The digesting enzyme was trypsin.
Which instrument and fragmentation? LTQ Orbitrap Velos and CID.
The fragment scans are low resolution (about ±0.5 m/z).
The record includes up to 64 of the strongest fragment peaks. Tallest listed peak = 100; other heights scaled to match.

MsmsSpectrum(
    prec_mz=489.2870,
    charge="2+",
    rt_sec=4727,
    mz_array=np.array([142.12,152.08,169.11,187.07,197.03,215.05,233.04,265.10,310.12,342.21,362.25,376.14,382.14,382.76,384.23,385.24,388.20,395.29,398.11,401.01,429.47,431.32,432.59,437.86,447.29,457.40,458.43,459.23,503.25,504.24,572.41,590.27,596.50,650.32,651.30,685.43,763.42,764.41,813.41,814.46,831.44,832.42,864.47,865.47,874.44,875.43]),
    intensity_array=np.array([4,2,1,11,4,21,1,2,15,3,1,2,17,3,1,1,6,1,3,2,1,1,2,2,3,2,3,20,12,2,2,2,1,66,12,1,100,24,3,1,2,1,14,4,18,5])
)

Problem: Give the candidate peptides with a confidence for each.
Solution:
1. LTIFDLQK (confidence 99%)

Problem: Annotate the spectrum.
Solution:
763.42	y6
650.32	y5
764.41	y6 iso1
215.05	b2
382.14	y6++
310.12	b3-H2O
864.47	y7
503.25	y4
651.30	y5 iso1
187.07	a2
388.20	y3
197.03	b2-H2O
865.47	y7 iso1
447.29	a4
813.41	b7-H2O
504.24	y4 iso1
831.44	b7
590.27	b5
832.42	b7 iso1

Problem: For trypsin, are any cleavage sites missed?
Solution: No missed sites.

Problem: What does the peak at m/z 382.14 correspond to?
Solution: Ion y6++ is the peak at m/z 382.14: the last 6 residues (IFDLQK), charge 2+.

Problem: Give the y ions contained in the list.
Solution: y3, y4, y5, y6 and y7.

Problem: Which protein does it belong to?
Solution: Dihydrolipoyl dehydrogenase (CIB43_00026, A0A223M8T0, Mesomycoplasma hyopneumoniae), residues 421 to 428; it is shared, with other genes numbering 1.